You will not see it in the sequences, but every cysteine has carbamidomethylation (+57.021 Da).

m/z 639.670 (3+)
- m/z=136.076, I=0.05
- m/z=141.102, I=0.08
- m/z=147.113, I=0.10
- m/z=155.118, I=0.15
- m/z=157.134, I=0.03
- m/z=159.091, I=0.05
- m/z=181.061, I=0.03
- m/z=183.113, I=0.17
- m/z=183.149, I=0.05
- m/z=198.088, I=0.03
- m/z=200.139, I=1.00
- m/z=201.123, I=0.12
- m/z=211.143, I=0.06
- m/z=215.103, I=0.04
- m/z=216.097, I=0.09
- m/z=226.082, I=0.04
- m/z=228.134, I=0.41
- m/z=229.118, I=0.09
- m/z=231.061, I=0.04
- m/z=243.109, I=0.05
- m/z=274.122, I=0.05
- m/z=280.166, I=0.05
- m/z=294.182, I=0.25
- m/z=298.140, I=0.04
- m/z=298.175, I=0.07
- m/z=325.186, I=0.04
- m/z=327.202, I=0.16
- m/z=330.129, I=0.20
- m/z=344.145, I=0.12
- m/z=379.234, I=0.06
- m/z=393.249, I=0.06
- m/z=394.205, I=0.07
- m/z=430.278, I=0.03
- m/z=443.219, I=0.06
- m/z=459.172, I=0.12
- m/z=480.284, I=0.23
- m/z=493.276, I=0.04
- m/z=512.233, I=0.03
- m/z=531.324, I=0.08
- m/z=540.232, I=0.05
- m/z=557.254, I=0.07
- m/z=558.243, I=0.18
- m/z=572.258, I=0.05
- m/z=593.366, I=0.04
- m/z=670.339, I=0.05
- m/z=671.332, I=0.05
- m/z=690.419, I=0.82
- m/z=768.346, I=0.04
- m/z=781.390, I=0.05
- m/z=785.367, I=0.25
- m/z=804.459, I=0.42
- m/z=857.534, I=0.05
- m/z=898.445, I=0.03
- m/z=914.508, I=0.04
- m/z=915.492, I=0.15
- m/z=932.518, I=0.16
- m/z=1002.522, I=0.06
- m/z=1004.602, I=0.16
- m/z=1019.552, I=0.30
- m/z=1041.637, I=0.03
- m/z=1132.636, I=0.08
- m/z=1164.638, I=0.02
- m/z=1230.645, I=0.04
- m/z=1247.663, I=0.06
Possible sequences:
- NIVDDLDLSQNPLSVFK - 99%
Modifications: none; Elemental formula: C85H137N21O29; Monoisotopic mass: 1915.9891 Da; Share of listed intensity explained: 80%; Protein: Phytanoyl-CoA dioxygenase (NEMVEDRAFT_v1g164778, A7S038); Location: 38-54; Organism: Nematostella vectensis; Residues the ladder does not order: N1-I2
Assignments: 147.11: y1 | 183.11: int LS-H2O | 183.15: int PL-CO | 198.09: int SQ-H2O | 200.14: a2 | 201.12: int LS | 211.14: int PL | 215.10: int VD | 216.10: int SQ | 228.13: b2 | 229.12: int DL | 231.06: int DD | 243.11: int QN | 280.17: int PLS-H2O | 294.18: y2 | 298.18: int PLS | 325.19: int NPL | 327.20: b3 | 330.13: int VDD | 344.15: int DDL | 393.25: y3 | 459.17: int DDLD | 480.28: y4 | 540.23: b5-NH3 | 557.25: b5 | 593.37: y5 | 670.34: b6 | 690.42: y6 | 768.35: b7-NH3 | 785.37: b7 | 804.46: y7 | 898.45: b8 | 914.51: y8-H2O | 915.49: y8-NH3 | 932.52: y8 | 1002.52: y9-NH3 | 1019.55: y9 | 1132.64: y10 | 1230.65: y11-NH3 | 1247.66: y11

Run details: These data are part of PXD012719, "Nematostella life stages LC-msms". The sample was prepared from Nematostella vectensis. The peptides result from digestion with trypsin. Spectra from Q Exactive. Charge deconvolution was applied to those fragments whose charge was readable.